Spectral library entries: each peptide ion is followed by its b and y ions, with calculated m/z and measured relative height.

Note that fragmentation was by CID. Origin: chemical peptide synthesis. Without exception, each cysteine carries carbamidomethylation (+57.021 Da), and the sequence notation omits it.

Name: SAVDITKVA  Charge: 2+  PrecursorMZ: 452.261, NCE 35
<peaks>
(159.08, 12) [b2]
(189.12, 22) [y2]
(258.14, 16) [b3]
(317.22, 12) [y3]
(323.69, 1) [y6++]
(358.20, 29) [b7++]
(373.17, 38) [b4]
(407.74, 100) [b8++]
(408.74, 2) [y8++]
(418.27, 31) [y4]
(486.26, 23) [b5]
(531.35, 18) [y5]
(587.30, 16) [b6]
(646.38, 52) [y6]
(715.40, 75) [b7]
(745.45, 31) [y7]
(814.47, 65) [b8]
(816.48, 1) [y8]
</peaks>

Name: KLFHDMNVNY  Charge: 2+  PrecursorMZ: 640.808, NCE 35
<peaks>
(182.08, 2) [y1]
(242.19, 2) [b2]
(296.12, 13) [y2]
(389.25, 3) [b3]
(395.19, 3) [y3]
(443.72, 1) [b7++]
(493.25, 19) [b8++]
(509.24, 4) [y4]
(526.31, 12) [b4]
(550.27, 100) [b9++]
(576.76, 4) [y9++]
(755.30, 5) [y6]
(772.38, 7) [b6]
(886.42, 10) [b7]
(892.36, 6) [y7]
(985.49, 49) [b8]
(1039.43, 4) [y8]
(1099.54, 5) [b9]
(1152.51, 7) [y9]
</peaks>

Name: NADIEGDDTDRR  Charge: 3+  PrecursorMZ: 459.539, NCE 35
<peaks>
(166.11, 3) [y2++]
(175.12, 4) [y1]
(186.09, 11) [b2]
(274.15, 3) [y4++]
(301.11, 4) [b3]
(331.22, 6) [y2]
(389.18, 3) [y6++]
(414.20, 4) [b4]
(417.69, 18) [y7++]
(446.25, 2) [y3]
(482.21, 16) [y8++]
(538.75, 25) [y9++]
(543.24, 2) [b5]
(547.29, 1) [y4]
(596.27, 100) [y10++]
(601.75, 3) [b11++]
(631.78, 11) [y11++]
</peaks>

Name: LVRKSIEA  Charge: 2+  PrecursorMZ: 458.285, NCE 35
<peaks>
(213.16, 8) [b2]
(219.10, 6) [y2]
(292.70, 1) [b5++]
(332.18, 3) [y3]
(349.24, 12) [b6++]
(352.21, 3) [y6++]
(369.26, 10) [b3]
(401.74, 5) [y7++]
(413.76, 100) [b7++]
(497.36, 13) [b4]
(547.31, 6) [y5]
(584.39, 11) [b5]
(697.47, 58) [b6]
(703.41, 13) [y6]
(802.48, 2) [y7]
(826.51, 2) [b7]
</peaks>

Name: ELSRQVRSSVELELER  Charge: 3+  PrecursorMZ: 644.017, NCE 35
<peaks>
(243.13, 3) [b2]
(243.64, 2) [b4++]
(304.16, 2) [y2]
(357.20, 3) [b6++]
(417.25, 32) [y3]
(435.25, 16) [b7++]
(444.25, 4) [y7++]
(478.77, 3) [b8++]
(486.27, 4) [b4]
(487.76, 4) [y8++]
(522.28, 5) [b9++]
(531.28, 3) [y9++]
(546.29, 13) [y4]
(571.82, 9) [b10++]
(609.33, 11) [y10++]
(614.33, 6) [b5]
(636.34, 20) [b11++]
(659.37, 36) [y5]
(692.88, 15) [b12++]
(713.39, 6) [b6]
(722.89, 16) [y12++]
(757.40, 85) [b13++]
(788.41, 27) [y6]
(800.94, 5) [y13++]
(813.94, 39) [b14++]
(844.46, 2) [y14++]
(869.50, 22) [b7]
(878.47, 100) [b15++]
(887.48, 19) [y7]
(956.53, 1) [b8]
(974.52, 7) [y8]
(1043.56, 4) [b9]
(1061.55, 13) [y9]
(1142.63, 2) [b10]
</peaks>

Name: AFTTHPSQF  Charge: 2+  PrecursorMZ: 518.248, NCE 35
<peaks>
(166.09, 25) [y1]
(219.11, 26) [b2]
(294.14, 6) [y2]
(308.15, 1) [y5++]
(320.16, 12) [b3]
(358.67, 1) [y6++]
(371.68, 22) [b7++]
(381.18, 2) [y3]
(409.20, 7) [y7++]
(421.21, 4) [b4]
(435.71, 72) [b8++]
(478.23, 71) [y4]
(482.73, 14) [y8++]
(558.27, 54) [b5]
(615.29, 5) [y5]
(655.32, 3) [b6]
(716.34, 17) [y6]
(742.35, 9) [b7]
(817.38, 100) [y7]
(870.41, 62) [b8]
</peaks>

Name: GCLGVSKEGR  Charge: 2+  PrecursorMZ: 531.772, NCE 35
<peaks>
(175.12, 3) [y1]
(218.06, 27) [b2]
(232.14, 39) [y2]
(288.66, 2) [y5++]
(331.14, 9) [b3]
(338.19, 2) [y6++]
(361.18, 18) [y3]
(366.70, 21) [y7++]
(388.16, 11) [b4]
(423.25, 61) [y8++]
(487.23, 20) [b5]
(489.28, 20) [y4]
(503.26, 15) [y9++]
(574.27, 5) [b6]
(576.31, 95) [y5]
(675.38, 24) [y6]
(702.36, 3) [b7]
(732.40, 100) [y7]
(831.40, 43) [b8]
(845.48, 44) [y8]
(888.42, 2) [b9]
</peaks>

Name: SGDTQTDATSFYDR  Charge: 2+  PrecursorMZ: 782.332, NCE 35
<peaks>
(260.09, 2) [b3]
(290.15, 7) [y2]
(361.14, 11) [b4]
(453.21, 34) [y3]
(489.19, 17) [b5]
(590.24, 11) [b6]
(600.28, 32) [y4]
(602.27, 4) [y10++]
(652.79, 14) [y11++]
(687.31, 81) [y5]
(705.27, 16) [b7]
(710.30, 4) [y12++]
(738.82, 5) [y13++]
(788.36, 31) [y6]
(859.39, 59) [y7]
(877.35, 23) [b9]
(964.39, 7) [b10]
(974.42, 55) [y8]
(1075.47, 100) [y9]
(1111.45, 7) [b11]
(1203.53, 18) [y10]
(1274.52, 5) [b12]
(1304.58, 4) [y11]
(1389.54, 6) [b13]
</peaks>

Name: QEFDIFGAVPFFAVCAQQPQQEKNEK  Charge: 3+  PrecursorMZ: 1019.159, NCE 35
<peaks>
(388.20, 2) [y6++]
(500.76, 2) [y8++]
(518.29, 1) [y4]
(520.20, 3) [b4]
(633.29, 5) [b5]
(744.35, 3) [y12++]
(775.39, 2) [y6]
(780.36, 5) [b6]
(793.88, 2) [y13++]
(829.40, 2) [y14++]
(837.38, 3) [b7]
(902.94, 5) [y15++]
(903.45, 3) [y7]
(908.41, 4) [b8]
(976.47, 5) [y16++]
(1000.51, 29) [y8]
(1007.48, 17) [b9]
(1025.00, 5) [y17++]
(1074.53, 30) [y18++]
(1110.05, 15) [y19++]
(1128.56, 2) [y9]
(1138.56, 69) [y20++]
(1212.09, 100) [y21++]
(1251.60, 1) [b11]
(1256.62, 2) [y10]
(1268.64, 7) [y22++]
(1326.15, 13) [y23++]
(1327.66, 8) [y11]
(1390.66, 3) [b24++]
(1398.67, 5) [b12]
(1399.68, 17) [y24++]
(1455.18, 3) [b25++]
(1464.21, 1) [y25++]
(1487.69, 2) [y12]
</peaks>